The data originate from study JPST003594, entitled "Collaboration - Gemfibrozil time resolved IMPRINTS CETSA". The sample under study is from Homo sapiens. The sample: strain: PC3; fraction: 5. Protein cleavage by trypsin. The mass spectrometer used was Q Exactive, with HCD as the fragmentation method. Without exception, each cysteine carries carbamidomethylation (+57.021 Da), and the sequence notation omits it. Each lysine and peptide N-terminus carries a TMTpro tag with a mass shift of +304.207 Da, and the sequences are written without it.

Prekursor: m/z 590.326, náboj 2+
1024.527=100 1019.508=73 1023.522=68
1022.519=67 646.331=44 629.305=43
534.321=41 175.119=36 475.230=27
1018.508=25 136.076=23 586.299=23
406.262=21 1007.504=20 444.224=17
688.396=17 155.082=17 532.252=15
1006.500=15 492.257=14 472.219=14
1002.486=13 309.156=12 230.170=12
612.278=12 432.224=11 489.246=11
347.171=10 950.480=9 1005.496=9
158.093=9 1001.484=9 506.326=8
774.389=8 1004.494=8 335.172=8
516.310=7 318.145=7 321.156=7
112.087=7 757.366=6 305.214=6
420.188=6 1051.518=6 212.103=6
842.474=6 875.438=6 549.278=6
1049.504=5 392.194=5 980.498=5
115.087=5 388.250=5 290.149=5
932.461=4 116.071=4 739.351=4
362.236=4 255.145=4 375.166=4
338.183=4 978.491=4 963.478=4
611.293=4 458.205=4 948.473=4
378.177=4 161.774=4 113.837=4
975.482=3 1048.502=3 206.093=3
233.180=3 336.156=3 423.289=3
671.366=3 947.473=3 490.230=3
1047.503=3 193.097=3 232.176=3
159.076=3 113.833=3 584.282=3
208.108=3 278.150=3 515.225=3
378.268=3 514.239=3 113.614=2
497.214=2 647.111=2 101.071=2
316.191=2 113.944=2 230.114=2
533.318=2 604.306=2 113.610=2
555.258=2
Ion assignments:
175.119 y1 +R
338.183 y2 +Y
492.257 y4 +PG
549.278 y5 +G
646.331 y6 +P
774.389 y7 +Q
406.262 b1 +T
534.321 b2 +Q
688.396 b4 +PG
842.474 b6 +PG
158.093 y1-NH3
321.156 y2-NH3
378.177 y3-NH3
475.230 y4-NH3
532.252 y5-NH3
629.305 y6-NH3
757.366 y7-NH3
516.310 b2-H2O
671.366 b4-NH3
378.268 a1
506.326 a2
212.103 GPG internal
309.156 PGPG internal
318.145 PGY internal
375.166 GPGY internal
472.219 PGPGY internal
101.071 immonium Q
112.087 immonium R-NH3
136.076 immonium Y
305.214 intact tag
Best match: TQPGPGYR - 0.99
Calculated monoisotopic mass: 1178.6369 Da; Share of listed intensity explained: 37%; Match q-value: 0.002; Neutral mass: 1178.637 Da; Peptide ends: one end was not made by the enzyme; Order not shown by the fragments: P5-G6